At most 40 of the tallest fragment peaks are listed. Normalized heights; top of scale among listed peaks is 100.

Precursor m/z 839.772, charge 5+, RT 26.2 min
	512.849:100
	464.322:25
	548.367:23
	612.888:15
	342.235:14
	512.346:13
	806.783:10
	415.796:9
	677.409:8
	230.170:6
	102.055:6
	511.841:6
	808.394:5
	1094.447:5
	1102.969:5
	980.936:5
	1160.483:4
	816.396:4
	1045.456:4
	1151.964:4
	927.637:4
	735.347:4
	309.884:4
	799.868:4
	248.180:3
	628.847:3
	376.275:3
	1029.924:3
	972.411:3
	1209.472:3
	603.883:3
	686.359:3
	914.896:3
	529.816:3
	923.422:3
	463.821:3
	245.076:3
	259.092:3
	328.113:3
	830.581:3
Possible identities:
- (tmt)-AAAK(tmt)QES(ph)EDEDDDDEDDES(ph)EEEAPPPK(tmt)K(tmt), high
Modified residues: a TMT 6/10/11-plex tag on the N-terminus, a TMT 6/10/11-plex tag on K4, phosphorylation on S7, phosphorylation on S19, a TMT 6/10/11-plex tag on K27 and a TMT 6/10/11-plex tag on K28
Cleavages seen: 7 of 27
Protein match: Nucleolin (ncl, F1R6L6)
Residues: 64-91
Measured neutral mass: 4193.824 Da
Ion assignments: 102.055 = E immonium; 230.170 = cleaved tag; 245.076 = internal ED; 259.092 = internal EE; 309.884 = y4+++; 342.235 = y5+++; 376.275 = y1; 415.796 = y3++; 464.322 = y4++; 512.849 = y5++; 548.367 = y6++; 603.883 = y7-H2O++; 612.888 = y7++; 677.409 = y8++; 830.581 = y3; 927.637 = y4

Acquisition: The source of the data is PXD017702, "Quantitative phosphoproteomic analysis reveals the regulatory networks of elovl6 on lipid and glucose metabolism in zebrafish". The sample comes from Danio rerio. The sample: material: liver; extract: IMAC phosphopeptide enrichment; tmt mix: wild type and elovl6 knockout livers. Proteins were proteolysed with trypsin. The instrument was Q Exactive Plus, and the fragmentation method was HCD.